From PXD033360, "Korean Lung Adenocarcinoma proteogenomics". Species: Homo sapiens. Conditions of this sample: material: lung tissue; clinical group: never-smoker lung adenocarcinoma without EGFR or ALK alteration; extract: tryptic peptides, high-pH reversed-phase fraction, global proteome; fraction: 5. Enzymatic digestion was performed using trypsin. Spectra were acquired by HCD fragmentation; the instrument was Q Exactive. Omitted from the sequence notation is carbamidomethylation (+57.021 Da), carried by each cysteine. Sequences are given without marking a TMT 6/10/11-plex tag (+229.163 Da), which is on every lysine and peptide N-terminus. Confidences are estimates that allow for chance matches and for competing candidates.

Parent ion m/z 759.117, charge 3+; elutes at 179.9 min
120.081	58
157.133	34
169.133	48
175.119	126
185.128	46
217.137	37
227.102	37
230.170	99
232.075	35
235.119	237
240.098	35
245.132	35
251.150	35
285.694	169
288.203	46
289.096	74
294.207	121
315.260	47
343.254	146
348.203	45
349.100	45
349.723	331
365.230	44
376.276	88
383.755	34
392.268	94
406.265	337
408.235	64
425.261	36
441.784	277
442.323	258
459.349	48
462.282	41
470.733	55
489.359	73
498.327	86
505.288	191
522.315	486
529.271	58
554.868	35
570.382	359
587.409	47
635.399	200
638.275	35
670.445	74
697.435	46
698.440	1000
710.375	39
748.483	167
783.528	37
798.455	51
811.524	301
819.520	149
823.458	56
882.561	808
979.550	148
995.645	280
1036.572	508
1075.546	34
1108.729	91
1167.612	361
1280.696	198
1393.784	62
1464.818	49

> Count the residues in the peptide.
18 residues.

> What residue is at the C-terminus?
Arginine (R).

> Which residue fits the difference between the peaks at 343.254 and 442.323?
The match is valine (V): gap 99.069, residue mass 99.068.

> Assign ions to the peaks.
175.119: y1+ +R, 288.203: y2+ +L, 425.261: y3+ +H, 522.315: y4+ +P, 635.399: y5+ +L, 748.483: y6+ +I, 819.520: y7+ +A, 979.550: y8+ +C, 1036.572: y9+ +G, 1167.612: y10+ +M, 1280.696: y11+ +L, 1393.784: y12+ +I, 1464.818: y13+ +A, 343.254: b1+ +I, 442.323: b2+ +V, 570.382: b3+ +Q, 698.440: b4+ +Q, 811.524: b5+ +I, 882.561: b6+ +A, 995.645: b7+ +I, 1108.729: b8+ +L, 408.235: y3-NH3+, 505.288: y4-NH3+, 315.260: a1+, 670.445: a4+, 783.528: a5+, 157.133: int IA-CO, 185.128: int IA, 217.137: int LM-CO, 232.075: int CA, 235.119: int PH, 245.132: int LM, 251.150: int HL, 289.096: int GCA, 348.203: int LPH, 349.100: int MGC, 230.170: cleaved tag

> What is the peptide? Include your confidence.
IVQQIAILMGCAILPHLR [confident]

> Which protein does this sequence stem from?
Splicing factor 3B subunit 1 (SF3B1, O75533), residues 667 to 684.

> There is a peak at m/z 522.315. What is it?
The signal at m/z 522.315 is annotated y4+: the last 4 residues (PHLR), charge 1+.